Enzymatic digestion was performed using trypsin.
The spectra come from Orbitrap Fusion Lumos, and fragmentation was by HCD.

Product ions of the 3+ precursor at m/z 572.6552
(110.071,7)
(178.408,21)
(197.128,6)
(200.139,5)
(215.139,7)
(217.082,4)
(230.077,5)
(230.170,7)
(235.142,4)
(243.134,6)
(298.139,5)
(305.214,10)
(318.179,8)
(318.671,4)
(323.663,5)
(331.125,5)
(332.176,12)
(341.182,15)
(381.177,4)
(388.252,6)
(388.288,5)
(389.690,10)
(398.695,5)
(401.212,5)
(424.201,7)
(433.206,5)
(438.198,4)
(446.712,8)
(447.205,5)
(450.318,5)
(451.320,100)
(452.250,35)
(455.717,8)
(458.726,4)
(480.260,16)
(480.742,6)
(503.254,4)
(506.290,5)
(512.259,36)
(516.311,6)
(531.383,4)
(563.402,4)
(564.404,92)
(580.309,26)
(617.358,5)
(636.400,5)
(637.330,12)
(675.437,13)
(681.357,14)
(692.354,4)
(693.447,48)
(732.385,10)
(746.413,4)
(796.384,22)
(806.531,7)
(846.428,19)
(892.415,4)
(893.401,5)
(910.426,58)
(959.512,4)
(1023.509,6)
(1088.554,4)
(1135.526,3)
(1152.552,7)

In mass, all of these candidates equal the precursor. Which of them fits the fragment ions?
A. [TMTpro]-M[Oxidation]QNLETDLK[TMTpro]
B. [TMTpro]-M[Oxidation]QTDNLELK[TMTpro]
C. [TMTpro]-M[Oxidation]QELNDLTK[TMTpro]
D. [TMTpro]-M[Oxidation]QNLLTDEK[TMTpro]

Answer: B, [TMTpro]-M[Oxidation]QTDNLELK[TMTpro].

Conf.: near certain, 99%
Annotated peaks: {"int. LE-CO": 215.139, "int. TD": 217.082, "int. DN": 230.077, "int. LE": 243.134, "whole tag": 305.214, "int. TDN": 331.125, "y(1)": 451.320, "b(1)": 452.250, "b(2)-CH4SO": 516.311, "y(2)": 564.404, "b(2)": 580.309, "b(3)-CH4SO": 617.358, "y(3)-H2O": 675.437, "b(3)": 681.357, "y(3)": 693.447, "b(4)-CH4SO": 732.385, "b(4)": 796.384, "y(4)": 806.531, "b(5)-CH4SO": 846.428, "b(5)-H2O": 892.415, "b(5)-NH3": 893.401, "b(5)": 910.426, "b(6)-CH4SO": 959.512, "b(6)": 1023.509, "b(7)-CH4SO": 1088.554, "b(7)-NH3": 1135.526, "b(7)": 1152.552}